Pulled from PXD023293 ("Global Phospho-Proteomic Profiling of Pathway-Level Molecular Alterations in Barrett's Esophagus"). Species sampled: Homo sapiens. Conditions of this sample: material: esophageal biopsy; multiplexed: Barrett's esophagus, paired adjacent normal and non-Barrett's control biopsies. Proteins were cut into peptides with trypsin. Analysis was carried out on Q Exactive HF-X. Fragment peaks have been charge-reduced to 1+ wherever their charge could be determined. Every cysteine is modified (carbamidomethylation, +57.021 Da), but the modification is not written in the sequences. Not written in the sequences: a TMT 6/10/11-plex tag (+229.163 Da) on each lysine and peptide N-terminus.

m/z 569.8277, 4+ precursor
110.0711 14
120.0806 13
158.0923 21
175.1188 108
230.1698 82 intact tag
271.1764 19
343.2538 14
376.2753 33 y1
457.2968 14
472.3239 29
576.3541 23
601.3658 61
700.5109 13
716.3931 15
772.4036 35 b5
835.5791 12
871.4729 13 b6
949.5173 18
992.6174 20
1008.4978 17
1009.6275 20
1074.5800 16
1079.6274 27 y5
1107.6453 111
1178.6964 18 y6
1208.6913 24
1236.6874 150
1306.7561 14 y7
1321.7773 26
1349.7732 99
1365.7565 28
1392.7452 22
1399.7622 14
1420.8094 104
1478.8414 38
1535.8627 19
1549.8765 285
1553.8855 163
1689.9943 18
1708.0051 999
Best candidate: QDLADVVQVCEGKK
Certainty: 90%
Precursor mass error: +0.1 ppm | Organism: Homo sapiens | Stretches of unproven order: Q1-D5, C10-K13